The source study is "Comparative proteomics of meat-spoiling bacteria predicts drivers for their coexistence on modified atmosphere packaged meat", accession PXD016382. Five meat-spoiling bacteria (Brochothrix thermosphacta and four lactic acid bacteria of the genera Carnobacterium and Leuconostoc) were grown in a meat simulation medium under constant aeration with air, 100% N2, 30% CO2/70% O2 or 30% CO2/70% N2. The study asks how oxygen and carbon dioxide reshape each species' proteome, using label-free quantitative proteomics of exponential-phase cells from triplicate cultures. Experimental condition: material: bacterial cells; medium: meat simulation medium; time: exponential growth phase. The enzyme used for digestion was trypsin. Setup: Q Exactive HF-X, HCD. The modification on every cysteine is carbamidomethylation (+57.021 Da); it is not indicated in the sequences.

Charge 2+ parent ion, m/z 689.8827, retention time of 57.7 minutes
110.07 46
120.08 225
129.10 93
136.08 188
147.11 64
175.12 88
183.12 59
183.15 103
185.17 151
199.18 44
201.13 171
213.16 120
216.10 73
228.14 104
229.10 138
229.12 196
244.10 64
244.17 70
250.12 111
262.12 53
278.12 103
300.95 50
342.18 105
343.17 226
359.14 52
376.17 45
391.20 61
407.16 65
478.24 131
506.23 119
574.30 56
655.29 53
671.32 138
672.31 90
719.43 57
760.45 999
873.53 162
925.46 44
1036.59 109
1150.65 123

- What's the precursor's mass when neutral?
  That works out to 1377.751 Da: (m/z − 1.00728) × 2.

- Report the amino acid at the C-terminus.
  R = arginine.

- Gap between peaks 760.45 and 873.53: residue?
  The match is leucine or isoleucine (L/I): gap 113.08, residue mass 113.08.

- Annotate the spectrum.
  [(175.12, "y1+ +R"), (760.45, "y6+"), (873.53, "y7+ +I"), (1036.59, "y8+ +Y"), (1150.65, "y9+ +N"), (229.12, "b2+ +VE"), (343.17, "b3+ +N"), (506.23, "b4+ +Y"), (201.13, "a2+"), (478.24, "a4+"), (185.17, "int. VL-CO"), (213.16, "int. VL"), (216.10, "int. EN-CO"), (244.10, "int. EN"), (250.12, "int. NY-CO"), (278.12, "int. NY"), (391.20, "int. NYI"), (407.16, "int. ENY"), (120.08, "imm F"), (136.08, "imm Y")]

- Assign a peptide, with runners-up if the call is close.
  VENYIPFEVLR [near certain, 99%]

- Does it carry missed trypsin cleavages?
  Zero missed sites.

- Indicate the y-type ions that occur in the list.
  y1, y6, y7, y8 and y9.

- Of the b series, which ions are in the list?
  b2, b3 and b4.